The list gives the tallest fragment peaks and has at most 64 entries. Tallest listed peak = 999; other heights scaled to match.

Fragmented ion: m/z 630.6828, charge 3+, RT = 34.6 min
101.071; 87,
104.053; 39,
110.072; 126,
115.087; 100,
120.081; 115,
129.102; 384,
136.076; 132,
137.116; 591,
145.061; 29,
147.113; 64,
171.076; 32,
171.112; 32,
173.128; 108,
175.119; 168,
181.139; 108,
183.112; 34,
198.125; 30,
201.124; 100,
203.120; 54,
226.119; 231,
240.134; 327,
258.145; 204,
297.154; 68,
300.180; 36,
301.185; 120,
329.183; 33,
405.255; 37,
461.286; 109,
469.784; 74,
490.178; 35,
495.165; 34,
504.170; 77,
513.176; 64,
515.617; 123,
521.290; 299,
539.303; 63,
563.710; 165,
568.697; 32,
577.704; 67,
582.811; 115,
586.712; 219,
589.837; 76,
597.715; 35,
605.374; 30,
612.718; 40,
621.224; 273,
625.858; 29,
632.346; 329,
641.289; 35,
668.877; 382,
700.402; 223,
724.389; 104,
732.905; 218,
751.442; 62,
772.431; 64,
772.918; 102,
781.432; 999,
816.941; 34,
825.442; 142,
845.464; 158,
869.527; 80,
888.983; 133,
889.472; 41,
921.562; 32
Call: LSGAPQASAADVVVVHGRR - high
Mods: none
Chemical formula: C80H136N28O25
Calculated mass: 1889.0231 Da
Precursor mass error: +1.8 ppm
Intensity explained: 48%
Bond coverage: 9 of 18
Taxon: Homo sapiens
Residues whose order the peaks leave open: A7-S8, A9-D11, V12-R18
Marked peaks:
101.071; 87 immonium Q,
104.053; 39 ?,
110.072; 126 immonium H,
115.087; 100 ?,
120.081; 115 ?,
129.102; 384 ?,
136.076; 132 ?,
137.116; 591 ?,
145.061; 29 internal-SG,
147.113; 64 ?,
171.076; 32 ?,
171.112; 32 ?,
173.128; 108 a2,
175.119; 168 y1,
181.139; 108 ?,
183.112; 34 b2-H2O,
198.125; 30 internal-PQ-CO,
201.124; 100 b2,
203.120; 54 ?,
226.119; 231 internal-PQ,
240.134; 327 b3-H2O,
258.145; 204 b3,
297.154; 68 internal-APQ,
300.180; 36 ?,
301.185; 120 a4,
329.183; 33 b4,
405.255; 37 ?,
461.286; 109 y8^2,
469.784; 74 ?,
490.178; 35 ?,
495.165; 34 ?,
504.170; 77 ?,
513.176; 64 ?,
515.617; 123 ?,
521.290; 299 ?,
539.303; 63 ?,
563.710; 165 ?,
568.697; 32 ?,
577.704; 67 ?,
582.811; 115 ?,
586.712; 219 ?,
589.837; 76 y11^2,
597.715; 35 ?,
605.374; 30 ?,
612.718; 40 ?,
621.224; 273 ?,
625.858; 29 ?,
632.346; 329 ?,
641.289; 35 ?,
668.877; 382 y13^2,
700.402; 223 ?,
724.389; 104 y14-NH3^2,
732.905; 218 y14^2,
751.442; 62 ?,
772.431; 64 y15-H2O^2,
772.918; 102 y15-NH3^2,
781.432; 999 y15^2,
816.941; 34 y16^2,
825.442; 142 ?,
845.464; 158 y17^2,
869.527; 80 ?,
888.983; 133 y18^2,
889.472; 41 ?,
921.562; 32 y8

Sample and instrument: The sample was prepared from Homo sapiens. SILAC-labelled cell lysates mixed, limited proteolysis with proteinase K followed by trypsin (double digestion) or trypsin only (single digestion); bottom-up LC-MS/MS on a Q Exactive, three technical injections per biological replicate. Sample conditions: strain: MCF-7; material: cell lysate; method: SILAC, Q Exactive; silac pair: MCF-7 vs MCF-7 control. The fragmentation method was HCD.